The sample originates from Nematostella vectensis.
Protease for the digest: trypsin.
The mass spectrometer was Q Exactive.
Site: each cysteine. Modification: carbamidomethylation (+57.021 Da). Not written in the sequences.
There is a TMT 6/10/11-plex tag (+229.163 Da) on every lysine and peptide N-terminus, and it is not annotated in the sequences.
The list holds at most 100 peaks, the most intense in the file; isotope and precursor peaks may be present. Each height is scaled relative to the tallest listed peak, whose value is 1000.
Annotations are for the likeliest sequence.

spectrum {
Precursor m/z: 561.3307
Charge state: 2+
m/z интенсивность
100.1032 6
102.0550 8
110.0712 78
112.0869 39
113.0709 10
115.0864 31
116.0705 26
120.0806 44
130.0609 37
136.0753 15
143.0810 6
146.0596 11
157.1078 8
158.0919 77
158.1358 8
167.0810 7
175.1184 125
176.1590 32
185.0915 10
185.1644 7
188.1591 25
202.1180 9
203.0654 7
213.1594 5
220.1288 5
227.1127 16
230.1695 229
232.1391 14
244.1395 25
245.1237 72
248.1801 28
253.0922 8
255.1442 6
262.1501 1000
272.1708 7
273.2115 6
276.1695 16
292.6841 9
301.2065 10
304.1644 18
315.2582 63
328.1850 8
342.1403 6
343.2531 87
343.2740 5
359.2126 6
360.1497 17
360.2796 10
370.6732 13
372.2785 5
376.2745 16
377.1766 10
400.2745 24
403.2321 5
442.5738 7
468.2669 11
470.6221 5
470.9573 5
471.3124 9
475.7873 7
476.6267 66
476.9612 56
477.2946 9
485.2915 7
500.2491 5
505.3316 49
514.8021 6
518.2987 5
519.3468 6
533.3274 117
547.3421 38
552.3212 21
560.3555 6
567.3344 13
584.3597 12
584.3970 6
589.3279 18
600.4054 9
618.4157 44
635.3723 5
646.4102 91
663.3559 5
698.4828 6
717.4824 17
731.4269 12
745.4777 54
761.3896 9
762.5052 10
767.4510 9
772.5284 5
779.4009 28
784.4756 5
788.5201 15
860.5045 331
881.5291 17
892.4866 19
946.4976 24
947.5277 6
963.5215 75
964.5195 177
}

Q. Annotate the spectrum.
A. 112.0869 = immonium R-NH3; 157.1078 = y1-H2O; 158.0919 = y1-NH3; 175.1184 = y1; 185.1644 = int. LV-CO; 203.0654 = int. DS; 213.1594 = int. LV; 230.1695 = cleaved tag; 244.1395 = y2-H2O; 245.1237 = y2-NH3; 262.1501 = y2; 276.1695 = int. W[Trp->Kynurenin]L-CO; 304.1644 = int. W[Trp->Kynurenin]L; 315.2582 = a1; 328.1850 = int. LVD; 343.2531 = b1; 360.1497 = y3-NH3; 377.1766 = y3; 403.2321 = int. W[Trp->Kynurenin]LV; 505.3316 = a2; 533.3274 = b2; 552.3212 = precursor-H2O++; 589.3279 = y5; 618.4157 = a3; 646.4102 = b3; 717.4824 = a4; 745.4777 = b4; 761.3896 = y6-H2O; 779.4009 = y6; 860.5045 = b5; 947.5277 = b6

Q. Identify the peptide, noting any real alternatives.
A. IW[Trp->Kynurenin]LVDSR
How sure: 0.90